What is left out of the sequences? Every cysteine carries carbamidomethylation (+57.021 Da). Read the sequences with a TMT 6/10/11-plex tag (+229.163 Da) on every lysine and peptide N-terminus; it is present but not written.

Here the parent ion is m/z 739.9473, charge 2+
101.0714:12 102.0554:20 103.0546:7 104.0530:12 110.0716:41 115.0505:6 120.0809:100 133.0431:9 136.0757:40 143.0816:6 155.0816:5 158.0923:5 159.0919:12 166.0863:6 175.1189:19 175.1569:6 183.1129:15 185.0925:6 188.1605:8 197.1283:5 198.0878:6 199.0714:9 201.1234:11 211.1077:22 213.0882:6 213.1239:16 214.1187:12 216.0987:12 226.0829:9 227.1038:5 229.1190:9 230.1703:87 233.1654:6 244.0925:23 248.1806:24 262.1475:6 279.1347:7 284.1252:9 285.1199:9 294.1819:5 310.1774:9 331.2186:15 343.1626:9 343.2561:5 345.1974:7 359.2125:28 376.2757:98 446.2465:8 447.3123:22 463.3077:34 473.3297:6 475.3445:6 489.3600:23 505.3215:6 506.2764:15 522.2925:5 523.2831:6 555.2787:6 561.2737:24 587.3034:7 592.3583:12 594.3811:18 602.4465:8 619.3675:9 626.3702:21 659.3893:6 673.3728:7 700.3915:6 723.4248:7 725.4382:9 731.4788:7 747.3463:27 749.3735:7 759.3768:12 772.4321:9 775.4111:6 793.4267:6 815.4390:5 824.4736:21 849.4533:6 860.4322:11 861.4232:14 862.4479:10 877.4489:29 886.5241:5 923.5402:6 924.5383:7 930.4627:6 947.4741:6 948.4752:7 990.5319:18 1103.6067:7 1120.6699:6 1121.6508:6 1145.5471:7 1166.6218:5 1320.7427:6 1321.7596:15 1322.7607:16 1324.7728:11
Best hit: EFLEEIIK (50%); else EFLEELLK (50%)
These differ only by I and L, which have the same mass.
Fragment assignments, taking the likeliest candidate:
376.2757 → y1
489.3600 → y2
602.4465 → y3
731.4788 → y4
1120.6699 → y7
359.2125 → b1
506.2764 → b2
619.3675 → b3
877.4489 → b5
990.5319 → b6
1103.6067 → b7
331.2186 → a1
849.4533 → a5
102.0554 → imm E
120.0809 → imm F
230.1703 → tag ion

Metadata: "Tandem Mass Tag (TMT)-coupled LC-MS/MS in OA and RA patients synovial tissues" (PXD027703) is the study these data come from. Source organism: Homo sapiens. Recorded for this sample: run type: fraction series; material: synovial tissue; mixed groups: rheumatoid arthritis pools and osteoarthritis pools; extract: high pH reversed-phase peptide fraction. Proteolysis: trypsin. The spectra come from Q Exactive, and fragmentation was by HCD.